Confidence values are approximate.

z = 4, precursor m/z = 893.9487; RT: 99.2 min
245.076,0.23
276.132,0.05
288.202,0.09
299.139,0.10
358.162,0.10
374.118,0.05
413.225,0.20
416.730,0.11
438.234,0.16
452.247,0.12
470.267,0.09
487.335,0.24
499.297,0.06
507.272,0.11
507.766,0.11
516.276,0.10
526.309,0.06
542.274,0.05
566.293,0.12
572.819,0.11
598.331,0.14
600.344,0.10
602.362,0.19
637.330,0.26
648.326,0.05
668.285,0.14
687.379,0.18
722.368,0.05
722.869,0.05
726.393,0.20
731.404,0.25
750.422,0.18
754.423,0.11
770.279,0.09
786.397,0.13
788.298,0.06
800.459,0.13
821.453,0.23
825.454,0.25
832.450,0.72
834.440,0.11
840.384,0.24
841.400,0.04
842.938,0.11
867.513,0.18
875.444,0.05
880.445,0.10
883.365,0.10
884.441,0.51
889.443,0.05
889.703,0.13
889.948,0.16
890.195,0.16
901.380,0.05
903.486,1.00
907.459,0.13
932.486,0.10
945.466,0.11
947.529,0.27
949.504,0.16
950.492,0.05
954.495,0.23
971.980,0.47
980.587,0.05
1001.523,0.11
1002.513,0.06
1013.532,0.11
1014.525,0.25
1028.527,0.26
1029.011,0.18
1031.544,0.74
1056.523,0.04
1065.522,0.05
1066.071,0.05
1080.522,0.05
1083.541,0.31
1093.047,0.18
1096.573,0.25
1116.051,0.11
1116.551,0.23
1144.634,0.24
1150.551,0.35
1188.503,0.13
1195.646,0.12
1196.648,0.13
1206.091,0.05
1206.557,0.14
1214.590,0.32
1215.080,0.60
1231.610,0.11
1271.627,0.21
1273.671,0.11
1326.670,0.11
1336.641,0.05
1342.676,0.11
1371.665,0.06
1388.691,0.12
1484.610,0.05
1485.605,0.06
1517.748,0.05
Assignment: RALEQQVEEMKTQLEELEDELQATEDAKLR
Match probability: 0.99
Modified residues: none | Error: -0.5 ppm | Bonds covered: 24 of 29 | Precursor neutral mass: 3571.766 Da | Order not fixed by the main ion series: R1-E4, A27-K28, L29-R30
Matched peaks:
ion	m/z
y2	288.202
y4	487.335
y5	602.362
y6	731.404
y7	832.450
y7^2	416.730
y8	903.486
y8^2	452.247
y9	1031.544
y9^2	516.276
y10	1144.634
y10^2	572.819
y11	1273.671
y11^2	637.330
y12	1388.691
y13	1517.748
y15^2	880.445
y18^2	1065.522
y19^2	1116.051
b4	470.267
b5	598.331
b6	726.393
b7	825.454
b7^2	413.225
b8	954.495
b9	1083.541
b9^2	542.274
b10	1214.590
b11	1342.676
b12^2	722.368
b13^2	786.397
b14^2	842.938
b15^2	907.459
b16^2	971.980
b16^3	648.326
b17^2	1028.527
b18^2	1093.047
b19^2	1150.551
b20^2	1215.080
b21^2	1271.627
y9-H2O	1013.532
y9-NH3	1014.525
y9-H2O^2	507.272
y9-NH3^2	507.766
y12-NH3	1371.665
y18-H2O^2	1056.523
b20-H2O^2	1206.091
b20-NH3^2	1206.557
precursor-H2O^4	889.443
precursor-NH3^4	889.703
int(ED)	245.076
int(VEE)	358.162
int(EDE)	374.118
b12^2 M+1	722.869
precursor-NH3^4 M+1	889.948
precursor-NH3^4 M+2	890.195
y19^2 M+1	1116.551

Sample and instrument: Organism(s): Homo sapiens. Digestion was done with trypsin. Fragment ions were generated by HCD.